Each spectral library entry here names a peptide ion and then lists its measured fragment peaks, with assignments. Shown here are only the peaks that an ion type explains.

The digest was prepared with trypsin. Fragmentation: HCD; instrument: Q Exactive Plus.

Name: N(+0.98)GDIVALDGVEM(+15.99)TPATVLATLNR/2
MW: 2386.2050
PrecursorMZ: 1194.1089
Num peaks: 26
229.119 9 DI internal
288.082 54 b3
373.175 19 a4
401.166 36 b4
402.244 15 y3
472.243 9 a5
500.236 34 b5
503.295 37 y4
543.280 17 a6
553.256 15 b6-H2O
571.273 56 b6
574.333 19 y5
684.355 18 b7
687.417 48 y6
786.486 17 y7
887.532 10 y8
1055.618 100 y10
1156.666 28 y11
1239.714 19 y12-CH4SO
1368.748 39 y13-CH4SO
1432.747 39 y13
1588.856 38 y15
1639.863 15 y16-CH4SO
1703.868 34 y16
1752.946 12 y17-CH4SO
1888.010 12 y18
Assignment confidence: secure